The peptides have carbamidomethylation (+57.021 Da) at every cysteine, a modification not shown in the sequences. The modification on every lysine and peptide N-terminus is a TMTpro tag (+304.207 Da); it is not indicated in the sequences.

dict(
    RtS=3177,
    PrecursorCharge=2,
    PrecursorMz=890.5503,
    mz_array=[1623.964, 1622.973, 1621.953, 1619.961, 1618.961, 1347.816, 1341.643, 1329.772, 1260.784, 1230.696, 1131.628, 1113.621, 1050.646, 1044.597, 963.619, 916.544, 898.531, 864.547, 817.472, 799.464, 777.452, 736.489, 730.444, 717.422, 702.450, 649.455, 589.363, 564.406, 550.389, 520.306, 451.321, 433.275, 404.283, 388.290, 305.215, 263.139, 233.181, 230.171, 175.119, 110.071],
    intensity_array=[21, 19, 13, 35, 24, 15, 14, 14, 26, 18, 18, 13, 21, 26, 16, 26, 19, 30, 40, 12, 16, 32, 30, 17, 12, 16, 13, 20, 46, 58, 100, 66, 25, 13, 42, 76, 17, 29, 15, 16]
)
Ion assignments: 451.321 y_1 +K; 550.389 y_2 +V; 649.455 y_3 +V; 736.489 y_4 +S; 864.547 y_5 +Q; 963.619 y_6 +V; 1050.646 y_7 +S; 1260.784 y_9 +PL; 1347.816 y_10 +S; 433.275 b_1 +Q; 520.306 b_2 +S; 730.444 b_4 +PL; 817.472 b_5 +S; 916.544 b_6 +V; 1044.597 b_7 +Q; 1131.628 b_8 +S; 1230.696 b_9 +V; 1329.772 b_10 +V; 799.464 b_5-H2O; 898.531 b_6-H2O; 1113.621 b_8-H2O; 589.363 a_3; 702.450 a_4; 305.215 intact tag
Peptide call: QSPLSVQSVVK
Est. probability: 90%
Calculated monoisotopic mass: 1779.0751 Da
Precursor error: +6.1 ppm
Matched intensity: 66%
From protein: Histone-lysine N-methyltransferase NSD2 (NSD2, O96028)
Location: 7-17
Organism: Homo sapiens
Neutral mass: 1779.086 Da

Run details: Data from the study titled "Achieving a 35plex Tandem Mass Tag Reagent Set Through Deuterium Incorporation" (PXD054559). The material is from Homo sapiens. Sample conditions: material: cells. Digest: trypsin. Fragmented by HCD.